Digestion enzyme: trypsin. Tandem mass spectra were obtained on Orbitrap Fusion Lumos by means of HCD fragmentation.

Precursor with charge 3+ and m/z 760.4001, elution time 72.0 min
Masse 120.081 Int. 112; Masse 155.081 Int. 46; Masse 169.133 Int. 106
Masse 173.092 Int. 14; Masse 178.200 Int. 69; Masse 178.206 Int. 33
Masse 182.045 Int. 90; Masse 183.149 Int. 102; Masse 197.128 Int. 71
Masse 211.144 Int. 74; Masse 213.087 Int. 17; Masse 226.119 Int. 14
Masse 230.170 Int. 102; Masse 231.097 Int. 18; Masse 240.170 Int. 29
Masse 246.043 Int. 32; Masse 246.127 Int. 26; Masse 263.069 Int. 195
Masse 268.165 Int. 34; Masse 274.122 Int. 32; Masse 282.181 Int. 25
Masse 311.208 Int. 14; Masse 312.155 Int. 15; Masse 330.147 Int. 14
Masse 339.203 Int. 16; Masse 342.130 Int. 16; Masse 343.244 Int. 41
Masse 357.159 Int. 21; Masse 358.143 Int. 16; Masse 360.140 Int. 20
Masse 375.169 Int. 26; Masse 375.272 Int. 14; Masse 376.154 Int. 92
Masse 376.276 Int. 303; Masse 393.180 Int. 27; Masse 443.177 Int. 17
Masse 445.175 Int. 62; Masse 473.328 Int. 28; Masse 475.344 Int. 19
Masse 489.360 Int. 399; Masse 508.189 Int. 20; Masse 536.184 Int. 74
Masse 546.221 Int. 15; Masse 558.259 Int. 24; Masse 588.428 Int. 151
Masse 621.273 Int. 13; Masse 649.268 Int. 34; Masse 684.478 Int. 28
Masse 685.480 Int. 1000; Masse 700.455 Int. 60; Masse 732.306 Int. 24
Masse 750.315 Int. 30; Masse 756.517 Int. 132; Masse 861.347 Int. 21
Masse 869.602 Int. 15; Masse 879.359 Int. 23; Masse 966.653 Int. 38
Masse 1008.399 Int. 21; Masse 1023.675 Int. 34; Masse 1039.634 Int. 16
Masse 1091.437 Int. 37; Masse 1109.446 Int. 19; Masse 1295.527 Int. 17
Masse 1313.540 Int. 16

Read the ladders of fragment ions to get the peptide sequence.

Neutral mass 2278.178 Da (precursor m/z 760.4001, 3+).

y ions in order from the C-terminus, measured from water plus a proton (19.018):
y1 376.276: +357.258 = K(+229.16)
y2 489.360: +113.084 = L/I
y3 588.428: +99.068 = V
y4 685.480: +97.052 = P
y5 756.517: +71.037 = A
y6 869.602: +113.085 = L/I
y7 966.653: +97.051 = P
y8 1023.675: +57.022 = G
From the final y ion to the whole peptide (MH+): 1255.51 = residues left unassigned

In the b series, reading runs from the N-terminus and begins at a proton (1.007):
b2 263.069: +262.062 = possibly D + M(+15.99), or M + M
b3 376.154: +113.085 = L/I
b4 536.184: +160.030 = C(+57.02)
b5 649.268: +113.084 = L/I
b6 750.315: +101.047 = T
b7 879.359: +129.044 = E
b8 1008.399: +129.040 = E
b9 1109.446: +101.047 = T
b11 1313.540: +204.094 = possibly F + G

Between the cleavages of b 1109.446 and y 1023.675, by the precursor mass: 147.07 = F

So far the sequence reads [262.062]LC(+57.02)LTEETFGPLAPVLK(+229.16), with masses in place of the unread parts. L stands for leucine or isoleucine, which have the same mass.

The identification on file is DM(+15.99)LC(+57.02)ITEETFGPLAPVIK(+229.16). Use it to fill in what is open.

262.062 Da is DM(+15.99), whose residues add up to 262.062.
Peptide mass: 2278.179 Da (calculated).

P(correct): 99%
Assigned peaks:
Imm-F	120.08
internal-GP	155.08
internal-PV-28	169.13
internal-PL-28	183.15
internal-PV	197.13
internal-PL	211.14
internal-TE-18	213.09
tag ion	230.17
internal-TE	231.10
internal-LC(+57.02)-28	246.13
b2	263.07
internal-GPL	268.17
internal-LC(+57.02)	274.12
internal-PLA	282.18
b3-64	312.16
internal-GPLA	339.20
internal-TEE-18	342.13
y4^2	343.24
internal-C(+57.02)IT-18	357.16
b3-18	358.14
internal-TEE	360.14
internal-C(+57.02)IT	375.17
b3	376.15
y1	376.28
y2	489.36
a4	508.19
b4	536.18
y3	588.43
a5	621.27
b5	649.27
y4	685.48
b6-18	732.31
b6	750.32
y5	756.52
b7-18	861.35
y6	869.60
b7	879.36
y7	966.65
b8	1008.40
y8	1023.68
b9-18	1091.44
b9	1109.45
b11-18	1295.53
b11	1313.54